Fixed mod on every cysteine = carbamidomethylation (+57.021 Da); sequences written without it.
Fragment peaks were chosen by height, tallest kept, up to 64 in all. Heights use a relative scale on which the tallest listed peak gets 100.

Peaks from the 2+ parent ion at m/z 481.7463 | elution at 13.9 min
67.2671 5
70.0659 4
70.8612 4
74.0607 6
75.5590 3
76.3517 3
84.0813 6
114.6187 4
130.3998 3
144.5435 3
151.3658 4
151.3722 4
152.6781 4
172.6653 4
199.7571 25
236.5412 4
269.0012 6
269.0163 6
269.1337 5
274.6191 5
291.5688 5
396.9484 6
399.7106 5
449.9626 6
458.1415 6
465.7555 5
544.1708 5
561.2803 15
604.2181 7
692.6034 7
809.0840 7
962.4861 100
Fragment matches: 70.0659 [immonium P] | 74.0607 [a1] | 561.2803 [y5] | 962.4861 [precursor]
Best candidate: TGSRPGMTR
How sure: tentative

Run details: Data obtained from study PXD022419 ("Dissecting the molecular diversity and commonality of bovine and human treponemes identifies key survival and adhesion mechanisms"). Cleavage enzyme: trypsin. Spectra from Q Exactive.